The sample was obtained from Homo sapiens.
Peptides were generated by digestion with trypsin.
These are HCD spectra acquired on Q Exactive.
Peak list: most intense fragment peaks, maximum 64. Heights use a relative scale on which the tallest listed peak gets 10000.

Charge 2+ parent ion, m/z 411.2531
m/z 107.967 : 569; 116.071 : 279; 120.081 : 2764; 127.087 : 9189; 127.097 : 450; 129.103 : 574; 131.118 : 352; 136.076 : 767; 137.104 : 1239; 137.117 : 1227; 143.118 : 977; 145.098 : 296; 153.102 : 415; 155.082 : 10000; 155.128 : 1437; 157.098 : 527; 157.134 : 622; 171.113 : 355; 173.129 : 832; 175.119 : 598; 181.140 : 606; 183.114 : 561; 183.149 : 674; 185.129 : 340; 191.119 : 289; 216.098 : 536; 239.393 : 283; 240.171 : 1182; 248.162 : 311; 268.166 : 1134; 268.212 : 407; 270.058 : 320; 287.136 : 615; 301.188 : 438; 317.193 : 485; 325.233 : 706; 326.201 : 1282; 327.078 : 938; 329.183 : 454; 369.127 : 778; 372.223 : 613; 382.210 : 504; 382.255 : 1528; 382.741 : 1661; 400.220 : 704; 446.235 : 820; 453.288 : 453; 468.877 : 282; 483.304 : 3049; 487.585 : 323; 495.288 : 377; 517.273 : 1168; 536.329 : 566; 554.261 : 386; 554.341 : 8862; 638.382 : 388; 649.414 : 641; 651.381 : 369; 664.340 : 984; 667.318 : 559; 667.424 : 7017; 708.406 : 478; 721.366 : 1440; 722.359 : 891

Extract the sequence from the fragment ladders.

The neutral mass calculated from the precursor m/z 411.2531 and charge 2+ is 820.492 Da.

With water plus a proton (19.018) as the starting point, the y ladder from the C-terminus reads:
y1 155.128: +136.110 = K(+8.01)
y2 268.212: +113.084 = L/I
y3 325.233: +57.021 = G
y4 382.255: +57.022 = G
y5 483.304: +101.049 = T
y6 554.341: +71.037 = A
y7 667.424: +113.083 = L/I
How far from the last y ion to MH+? 154.07 = tentatively G + P, order unknown

b ladder from the N-terminus, baseline proton = 1.007:
b2 155.082: +154.075 = tentatively G + P, order unknown
b3 268.166: +113.084 = L/I

Partial sequence: (154.075 Da)LATGGLK(+8.01). Leu and Ile weigh the same, so both are written L.

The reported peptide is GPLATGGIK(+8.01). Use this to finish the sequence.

154.075 = GP (calculated 154.074)
Peptide mass: 820.490 Da (calculated).

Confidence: 99%
Fragment assignments: 127.087 a2; 137.117 y1-H2O; 143.118 int. GI-CO; 155.082 b2; 155.128 y1; 157.134 int. LA-CO; 171.113 int. GI; 185.129 int. LA; 216.098 int. TGG; 240.171 a3; 268.166 b3; 268.212 y2; 287.136 int. ATGG; 325.233 y3; 329.183 int. TGGI; 382.255 y4; 382.741 y8²⁺; 483.304 y5; 536.329 y6-H2O; 554.341 y6; 649.414 y7-H2O; 667.424 y7